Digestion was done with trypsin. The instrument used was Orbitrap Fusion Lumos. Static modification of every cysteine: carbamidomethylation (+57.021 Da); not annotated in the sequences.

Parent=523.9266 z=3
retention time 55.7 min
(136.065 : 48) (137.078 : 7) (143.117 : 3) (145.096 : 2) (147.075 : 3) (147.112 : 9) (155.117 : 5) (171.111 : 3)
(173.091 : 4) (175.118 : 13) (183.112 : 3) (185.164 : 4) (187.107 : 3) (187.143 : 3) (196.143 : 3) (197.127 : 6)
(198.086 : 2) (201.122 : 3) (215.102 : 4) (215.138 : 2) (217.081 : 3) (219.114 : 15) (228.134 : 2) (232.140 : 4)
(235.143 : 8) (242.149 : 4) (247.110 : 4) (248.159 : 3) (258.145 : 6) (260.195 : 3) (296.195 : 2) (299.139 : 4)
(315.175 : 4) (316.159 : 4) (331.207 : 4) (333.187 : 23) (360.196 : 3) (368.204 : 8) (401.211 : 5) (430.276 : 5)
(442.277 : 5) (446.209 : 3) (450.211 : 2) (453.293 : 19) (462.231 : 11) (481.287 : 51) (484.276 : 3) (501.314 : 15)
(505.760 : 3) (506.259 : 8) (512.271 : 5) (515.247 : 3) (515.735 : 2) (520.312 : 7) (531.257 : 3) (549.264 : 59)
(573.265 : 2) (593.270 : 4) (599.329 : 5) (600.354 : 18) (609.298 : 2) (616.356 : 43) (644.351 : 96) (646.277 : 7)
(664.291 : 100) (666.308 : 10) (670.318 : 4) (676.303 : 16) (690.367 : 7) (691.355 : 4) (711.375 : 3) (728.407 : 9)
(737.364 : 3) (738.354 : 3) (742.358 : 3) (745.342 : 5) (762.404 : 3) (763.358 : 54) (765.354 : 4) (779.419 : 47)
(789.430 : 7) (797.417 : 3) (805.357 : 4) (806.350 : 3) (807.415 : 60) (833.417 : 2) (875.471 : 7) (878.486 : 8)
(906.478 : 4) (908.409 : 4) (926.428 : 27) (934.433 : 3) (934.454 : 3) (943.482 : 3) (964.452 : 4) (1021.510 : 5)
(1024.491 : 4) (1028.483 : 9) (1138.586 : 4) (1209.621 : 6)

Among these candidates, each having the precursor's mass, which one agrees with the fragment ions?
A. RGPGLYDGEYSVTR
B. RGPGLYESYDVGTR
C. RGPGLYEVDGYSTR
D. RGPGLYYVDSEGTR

D, RGPGLYYVDSEGTR.

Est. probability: 0.99
Ion assignments:
mz,ion
143.117,GL-CO internal
171.111,GL internal
175.118,y1
187.107,VD-CO internal
215.102,VD internal
217.081,SE internal
232.140,b5-H2O++
315.175,y3-H2O
316.159,y3-NH3
333.187,y3
368.204,b4
453.293,a5
462.231,y4
481.287,b5
531.257,y5-H2O
549.264,y5
593.270,y10-NH3++
616.356,a6
644.351,b6
646.277,y6-H2O
664.291,y6
670.318,y12-NH3++
745.342,y7-H2O
763.358,y7
779.419,a7
807.415,b7
878.486,a8
906.478,b8
908.409,y8-H2O
926.428,y8
1021.510,b9
Likely co-fragmented peptide: M[Oxidation]VLAGAGGVDHDALVK, 3+, precursor 523.61. Ions: y1 147.112, b2 247.110, b3 360.196, y7 797.417, b11 1024.491, y12 1138.586, y13 1209.621